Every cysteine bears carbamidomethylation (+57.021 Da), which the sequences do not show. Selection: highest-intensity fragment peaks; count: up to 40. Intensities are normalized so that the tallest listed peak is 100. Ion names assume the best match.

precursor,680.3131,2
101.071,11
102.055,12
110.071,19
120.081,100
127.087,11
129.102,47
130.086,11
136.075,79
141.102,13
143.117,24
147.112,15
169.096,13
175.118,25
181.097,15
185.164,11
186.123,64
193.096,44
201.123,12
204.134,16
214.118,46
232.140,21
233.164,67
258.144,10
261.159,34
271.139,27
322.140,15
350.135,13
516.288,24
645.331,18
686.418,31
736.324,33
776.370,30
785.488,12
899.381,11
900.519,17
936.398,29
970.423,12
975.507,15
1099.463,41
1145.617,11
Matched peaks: 175.118 = y1+ +R, 232.140 = y2+ +G, 736.324 = y6+, 899.381 = y7+ +Y, 970.423 = y8+ +A, 1099.463 = y9+ +E, 261.159 = b2+ +FL, 233.164 = a2+, 102.055 = imm. E, 120.081 = imm. F, 136.075 = imm. Y
Sequence: FLEAYPEYDGR (99%)
Elemental formula: C63H86N14O20 | Error: -1.9 ppm | Backbone bonds with an ion: 6 of 10 | Residues the ladder does not order: F1-L2, P6-D9

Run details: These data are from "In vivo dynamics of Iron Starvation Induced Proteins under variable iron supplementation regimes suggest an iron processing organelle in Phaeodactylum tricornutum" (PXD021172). Sample from Phaeodactylum tricornutum. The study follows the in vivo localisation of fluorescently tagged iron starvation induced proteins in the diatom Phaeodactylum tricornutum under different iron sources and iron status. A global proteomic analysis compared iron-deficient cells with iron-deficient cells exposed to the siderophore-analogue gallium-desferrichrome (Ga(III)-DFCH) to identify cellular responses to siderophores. Sample conditions: material: cells. The sample was digested using trypsin. Acquisition instrument: Q Exactive Plus.